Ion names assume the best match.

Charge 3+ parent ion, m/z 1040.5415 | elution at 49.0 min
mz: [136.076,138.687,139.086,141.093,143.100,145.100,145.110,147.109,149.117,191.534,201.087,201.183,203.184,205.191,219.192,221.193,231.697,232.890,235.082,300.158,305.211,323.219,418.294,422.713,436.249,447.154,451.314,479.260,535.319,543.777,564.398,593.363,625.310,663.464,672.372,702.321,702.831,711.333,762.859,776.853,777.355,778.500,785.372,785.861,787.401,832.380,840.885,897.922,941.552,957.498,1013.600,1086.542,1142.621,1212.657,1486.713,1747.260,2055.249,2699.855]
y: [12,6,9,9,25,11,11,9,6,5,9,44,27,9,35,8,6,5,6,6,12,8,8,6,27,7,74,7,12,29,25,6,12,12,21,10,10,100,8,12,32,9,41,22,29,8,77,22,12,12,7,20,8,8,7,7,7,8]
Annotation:
136.076: immonium Y
201.087: int. AE
305.211: whole tag
422.713: b5++
436.249: b1
451.314: y1
479.260: b6++
535.319: b2
543.777: b7++
564.398: y2
625.310: b8++
663.464: y3
672.372: b3
702.321: b10-H2O++
702.831: b10-NH3++
711.333: b10++
776.853: b11++
777.355: b11++ iso1
778.500: y4
787.401: b4
832.380: b12-NH3++
840.885: b12++
941.552: y5
957.498: b6
1086.542: b7
1212.657: y8
Candidates: {"(itraq8)-MVHN(deam)GIEYGDMQLIAEAYDVLK(itraq8) picked at isotope +1": "90%"}
Chemical formula: C125[13C]14H220N32[15N]2O42S2
Matched intensity: 60%

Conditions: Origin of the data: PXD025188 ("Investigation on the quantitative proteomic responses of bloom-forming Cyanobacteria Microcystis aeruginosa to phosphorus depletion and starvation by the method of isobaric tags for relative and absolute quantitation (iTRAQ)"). The sample originates from Microcystis aeruginosa. Peptides were generated by digestion with trypsin. Data were collected with HCD fragmentation on Q Exactive HF.